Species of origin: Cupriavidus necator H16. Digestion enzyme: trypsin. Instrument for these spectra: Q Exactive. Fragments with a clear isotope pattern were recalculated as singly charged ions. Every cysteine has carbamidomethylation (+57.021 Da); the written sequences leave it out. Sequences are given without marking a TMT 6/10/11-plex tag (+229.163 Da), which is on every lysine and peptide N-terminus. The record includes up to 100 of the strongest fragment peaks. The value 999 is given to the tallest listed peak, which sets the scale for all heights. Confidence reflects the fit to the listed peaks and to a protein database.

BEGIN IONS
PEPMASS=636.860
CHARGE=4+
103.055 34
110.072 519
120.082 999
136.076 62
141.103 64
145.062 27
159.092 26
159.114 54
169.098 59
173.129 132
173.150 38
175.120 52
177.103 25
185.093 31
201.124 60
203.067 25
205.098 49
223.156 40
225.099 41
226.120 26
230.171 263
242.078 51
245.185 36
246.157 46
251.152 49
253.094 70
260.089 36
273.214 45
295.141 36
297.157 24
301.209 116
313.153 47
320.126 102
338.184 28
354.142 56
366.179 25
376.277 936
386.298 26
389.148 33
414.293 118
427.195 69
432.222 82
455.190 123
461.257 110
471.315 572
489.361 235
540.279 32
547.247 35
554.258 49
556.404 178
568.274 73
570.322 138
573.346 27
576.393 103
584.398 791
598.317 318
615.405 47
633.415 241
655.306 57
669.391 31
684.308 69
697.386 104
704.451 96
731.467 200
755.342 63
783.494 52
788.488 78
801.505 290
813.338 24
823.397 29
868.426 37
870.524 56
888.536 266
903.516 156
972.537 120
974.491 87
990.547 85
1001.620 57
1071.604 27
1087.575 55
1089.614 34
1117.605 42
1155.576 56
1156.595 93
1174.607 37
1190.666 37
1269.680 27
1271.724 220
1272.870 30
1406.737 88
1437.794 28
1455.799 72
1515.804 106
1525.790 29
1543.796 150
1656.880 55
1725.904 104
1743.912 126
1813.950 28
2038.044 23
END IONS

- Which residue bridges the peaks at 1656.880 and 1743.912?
  It works out to 87.032, which fits serine (S) (residue mass 87.032).

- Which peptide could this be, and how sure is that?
  ALGIFGDSVTTDHISPAGSIK - 0.99

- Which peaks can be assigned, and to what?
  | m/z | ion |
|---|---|
| 110.07 | imm. H |
| 120.08 | imm. F |
| 141.10 | int. PA-CO |
| 145.06 | int. GS |
| 169.10 | int. PA |
| 173.13 | int. VT-CO |
| 177.10 | int. FG-CO |
| 185.09 | int. SP |
| 201.12 | int. VT |
| 203.07 | int. DS |
| 205.10 | int. FG |
| 223.16 | int. HI-CO |
| 225.10 | int. DH-CO |
| 226.12 | int. PAG |
| 230.17 | whole tag |
| 242.08 | int. GDS-H2O |
| 245.19 | y2 2+ |
| 251.15 | int. HI |
| 253.09 | int. DH |
| 260.09 | int. GDS |
| 273.21 | a1 |
| 301.21 | b1 |
| 313.15 | int. SPAG |
| 320.13 | int. FGD |
| 338.18 | int. HIS |
| 354.14 | int. TDH |
| 366.18 | int. DHI |
| 376.28 | y1 |
| 386.30 | a2 |
| 414.29 | b2 |
| 455.19 | int. TTDH |
| 471.32 | b3 |
| 489.36 | y2 |
| 556.40 | a4 |
| 576.39 | y3 |
| 584.40 | b4 |
| 615.41 | y4-H2O |
| 633.42 | y4 |
| 704.45 | y5 |
| 731.47 | b5 |
| 783.49 | y6-H2O |
| 788.49 | b6 |
| 801.51 | y6 |
| 870.52 | y7-H2O |
| 888.54 | y7 |
| 903.52 | b7 |
| 972.54 | b8-H2O |
| 990.55 | b8 |
| 1001.62 | y8 |
| 1071.60 | b9-H2O |
| 1089.61 | b9 |
| 1190.67 | b10 |
| 1406.74 | b12 |
| 1437.79 | y12-H2O |
| 1455.80 | y12 |
| 1515.80 | a13 |
| 1525.79 | b13-H2O |
| 1543.80 | b13 |
| 1656.88 | b14 |
| 1725.90 | b15-H2O |
| 1743.91 | b15 |
| 1813.95 | y16 |
| 2038.04 | b19-H2O |

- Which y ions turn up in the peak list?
  y1, y2, y3, y4, y5, y6, y7, y8, y12 and y16.